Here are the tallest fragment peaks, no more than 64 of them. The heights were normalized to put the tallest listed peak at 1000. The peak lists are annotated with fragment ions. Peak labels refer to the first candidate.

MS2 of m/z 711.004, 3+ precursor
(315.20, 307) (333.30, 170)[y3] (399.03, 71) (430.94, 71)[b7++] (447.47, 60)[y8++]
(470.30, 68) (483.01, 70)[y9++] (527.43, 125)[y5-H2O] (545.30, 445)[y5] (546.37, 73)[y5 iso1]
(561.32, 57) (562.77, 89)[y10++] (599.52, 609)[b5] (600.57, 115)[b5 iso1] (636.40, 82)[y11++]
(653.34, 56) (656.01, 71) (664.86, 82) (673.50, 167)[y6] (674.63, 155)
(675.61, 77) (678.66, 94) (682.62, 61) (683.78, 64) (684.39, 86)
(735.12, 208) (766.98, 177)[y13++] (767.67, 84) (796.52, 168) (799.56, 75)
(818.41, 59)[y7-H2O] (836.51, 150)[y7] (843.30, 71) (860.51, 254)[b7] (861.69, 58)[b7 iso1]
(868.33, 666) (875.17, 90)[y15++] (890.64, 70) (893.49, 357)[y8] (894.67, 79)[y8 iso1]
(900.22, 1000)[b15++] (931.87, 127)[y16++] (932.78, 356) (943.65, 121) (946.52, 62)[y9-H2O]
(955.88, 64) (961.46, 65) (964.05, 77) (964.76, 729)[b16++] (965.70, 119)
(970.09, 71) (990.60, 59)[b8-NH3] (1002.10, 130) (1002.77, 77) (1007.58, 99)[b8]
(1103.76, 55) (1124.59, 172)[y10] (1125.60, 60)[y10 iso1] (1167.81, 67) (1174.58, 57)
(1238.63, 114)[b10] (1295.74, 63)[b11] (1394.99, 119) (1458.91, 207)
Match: IRITDNM[Oxidation]FC[Carbamidomethyl]AGYKPDEGK, probability 0.99
Modified residues: oxidation on M7 and carbamidomethylation on C9; Elemental formula: C91H143N25O30S2; Matched intensity: 58%; Cleavages seen: 12 of 17; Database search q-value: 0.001; Observed mass: 2129.990 Da

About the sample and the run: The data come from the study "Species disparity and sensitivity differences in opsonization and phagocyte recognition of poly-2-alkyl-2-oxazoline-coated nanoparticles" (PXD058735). The study compares how serum proteins from mouse, pig and human coat (opsonize) polystyrene nanoparticles carrying poly-2-methyl-2-oxazoline or poly-2-ethyl-2-oxazoline, and how this affects uptake by phagocytes. Nanoparticle-bound proteins were identified by label-free, TMT and gel-band proteomics under conditions such as divalent cations, chelators or GlcNAc. Only one run is deposited. Enzyme used for proteolysis: trypsin. Fragment spectra were generated by CID and measured on LTQ Orbitrap. Expect fragment mass errors of up to 0.5 m/z.